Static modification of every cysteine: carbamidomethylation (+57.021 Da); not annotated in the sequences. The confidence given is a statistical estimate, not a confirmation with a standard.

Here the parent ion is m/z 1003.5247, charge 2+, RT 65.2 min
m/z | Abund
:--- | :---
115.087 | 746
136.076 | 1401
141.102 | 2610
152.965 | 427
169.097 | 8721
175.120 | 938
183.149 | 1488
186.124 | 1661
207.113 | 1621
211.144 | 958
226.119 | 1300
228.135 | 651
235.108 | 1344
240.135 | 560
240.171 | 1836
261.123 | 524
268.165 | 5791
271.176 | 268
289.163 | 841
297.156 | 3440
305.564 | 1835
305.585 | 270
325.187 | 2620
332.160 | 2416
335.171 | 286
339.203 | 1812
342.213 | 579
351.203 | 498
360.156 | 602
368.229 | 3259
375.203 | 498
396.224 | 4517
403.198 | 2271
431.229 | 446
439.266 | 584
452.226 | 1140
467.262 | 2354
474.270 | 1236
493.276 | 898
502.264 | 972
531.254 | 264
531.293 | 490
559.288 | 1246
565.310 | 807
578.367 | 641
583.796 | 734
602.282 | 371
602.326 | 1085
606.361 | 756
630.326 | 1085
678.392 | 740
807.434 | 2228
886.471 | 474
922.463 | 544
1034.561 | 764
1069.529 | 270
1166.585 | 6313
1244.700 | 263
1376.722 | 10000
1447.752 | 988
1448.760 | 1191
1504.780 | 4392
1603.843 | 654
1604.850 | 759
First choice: AYPAVGAPIPFDEILYNR (99%)
Mods: none; Molecular formula: C95H140N22O26; Calculated mass: 2005.0309 Da; Precursor error: +2.0 ppm; Explained intensity: 79%; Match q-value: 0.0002; Protein match: Collagen alpha-1(X) chain (Col10a1, Q05306); Order not shown by the fragments: A1-Y2, P8-I9
Peak identities: 136.076 (Y immonium), 141.102 (internal PA-CO), 169.097 (internal PA), 175.120 (y1), 183.149 (internal PI-CO), 207.113 (a2), 211.144 (internal PI), 226.119 (internal GAP), 228.135 (internal AVG), 235.108 (b2), 261.123 (internal YP), 268.165 (internal PAV), 289.163 (y2), 325.187 (internal PAVG), 332.160 (b3), 339.203 (internal GAPI), 360.156 (internal PFD), 375.203 (a4), 396.224 (internal PAVGA), 403.198 (b4), 431.229 (internal YPAV), 452.226 (y3), 474.270 (a5), 493.276 (internal PAVGAP), 502.264 (b5), 531.293 (a6), 559.288 (b6), 565.310 (y4), 583.796 (y9^2), 602.282 (internal PFDEI), 602.326 (a7), 630.326 (b7), 678.392 (y5), 807.434 (y6), 886.471 (y16^2), 922.463 (y7), 1069.529 (y8), 1166.585 (y9), 1376.722 (y11), 1447.752 (y12), 1448.760 (y12 M+1), 1504.780 (y13), 1603.843 (y14), 1604.850 (y14 M+1)

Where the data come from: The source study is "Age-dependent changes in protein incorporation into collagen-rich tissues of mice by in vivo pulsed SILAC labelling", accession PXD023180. The biological source of the sample is Mus musculus. Experimental condition: treatment: pulsed SILAC heavy lysine diet. Digestion of the proteins employed trypsin. MS2 fragmentation method: HCD.